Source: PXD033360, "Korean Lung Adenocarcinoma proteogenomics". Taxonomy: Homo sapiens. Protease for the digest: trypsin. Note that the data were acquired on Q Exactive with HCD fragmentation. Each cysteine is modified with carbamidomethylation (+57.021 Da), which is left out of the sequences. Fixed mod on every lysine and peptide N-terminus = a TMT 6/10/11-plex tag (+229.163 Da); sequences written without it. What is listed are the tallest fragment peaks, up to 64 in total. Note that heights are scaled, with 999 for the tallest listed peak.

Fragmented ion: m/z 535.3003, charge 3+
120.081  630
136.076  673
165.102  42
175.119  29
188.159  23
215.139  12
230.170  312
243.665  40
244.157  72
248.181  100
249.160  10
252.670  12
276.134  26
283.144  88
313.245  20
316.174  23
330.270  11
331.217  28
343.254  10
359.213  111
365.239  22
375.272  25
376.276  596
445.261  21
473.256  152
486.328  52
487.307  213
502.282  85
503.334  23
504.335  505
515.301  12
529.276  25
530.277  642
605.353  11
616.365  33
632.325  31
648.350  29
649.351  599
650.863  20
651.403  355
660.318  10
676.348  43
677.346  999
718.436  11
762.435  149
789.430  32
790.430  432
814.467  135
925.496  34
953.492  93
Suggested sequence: ENGFIYFQK - firm, 99%
Mods: only the fixed ones
Formula: C71[13C]8H116N14[15N]2O19
Cleavages seen: 8 of 8
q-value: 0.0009
Order not fixed by the main ion series: none
Peaks accounted for: 120.081 = F immonium | 136.076 = Y immonium | 230.170 = tag ion | 244.157 = y2-NH3²⁺ | 252.670 = y2²⁺ | 276.134 = FQ internal | 331.217 = a1 | 359.213 = b1 | 376.276 = y1 | 445.261 = a2 | 473.256 = b2 | 486.328 = y2-H2O | 487.307 = y2-NH3 | 502.282 = a3 | 504.335 = y2 | 530.277 = b3 | 649.351 = a4 | 651.403 = y3 | 660.318 = b4-NH3 | 677.346 = b4 | 762.435 = a5 | 790.430 = b5 | 814.467 = y4 | 925.496 = a6 | 953.492 = b6